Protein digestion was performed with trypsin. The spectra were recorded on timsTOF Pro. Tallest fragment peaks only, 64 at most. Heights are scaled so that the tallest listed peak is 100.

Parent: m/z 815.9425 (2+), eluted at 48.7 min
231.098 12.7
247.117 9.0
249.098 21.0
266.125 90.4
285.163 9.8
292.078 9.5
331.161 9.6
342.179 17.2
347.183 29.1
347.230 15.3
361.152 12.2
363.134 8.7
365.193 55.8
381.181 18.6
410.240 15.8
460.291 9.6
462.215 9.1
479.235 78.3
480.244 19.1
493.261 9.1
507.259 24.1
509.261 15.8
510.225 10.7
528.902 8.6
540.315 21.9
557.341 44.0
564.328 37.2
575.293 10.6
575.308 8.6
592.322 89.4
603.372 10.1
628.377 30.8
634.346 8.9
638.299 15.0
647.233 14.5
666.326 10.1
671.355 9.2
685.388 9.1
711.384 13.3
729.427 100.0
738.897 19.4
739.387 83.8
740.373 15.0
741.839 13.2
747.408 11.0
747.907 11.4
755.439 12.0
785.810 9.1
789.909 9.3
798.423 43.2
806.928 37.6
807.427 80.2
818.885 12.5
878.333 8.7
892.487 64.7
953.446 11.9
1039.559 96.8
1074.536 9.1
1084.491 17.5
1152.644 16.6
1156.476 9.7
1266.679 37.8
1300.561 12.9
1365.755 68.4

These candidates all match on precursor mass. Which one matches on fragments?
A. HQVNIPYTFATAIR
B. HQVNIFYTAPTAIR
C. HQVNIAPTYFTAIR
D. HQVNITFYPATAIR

B, which is HQVNIFYTAPTAIR.

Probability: 99%
Fragment matches: 460.291 -> y4; 557.341 -> y5; 628.377 -> y6; 729.427 -> y7; 892.487 -> y8; 1039.559 -> y9; 1152.644 -> y10; 1266.679 -> y11; 1365.755 -> y12; 747.408 -> y13++; 266.125 -> b2; 365.193 -> b3; 479.235 -> b4; 592.322 -> b5; 739.387 -> b6; 1074.536 -> b9; 540.315 -> y5-NH3; 738.897 -> y13-NH3++; 249.098 -> b2-NH3; 347.183 -> b3-H2O; 462.215 -> b4-NH3; 575.293 -> b5-NH3; 564.328 -> a5; 806.928 -> precursor-H2O++; 807.427 -> precursor-NH3++; 342.179 -> internal-QVN; 747.907 -> y13++ iso1
Another precursor seems to contribute: ETVSEESDIMC[Carbamidomethyl]LSK, 2+, precursor 814.37. Ions: 231.098 -> b2; 347.230 -> y3; 507.259 -> y4; 638.299 -> y5; 953.446 -> y8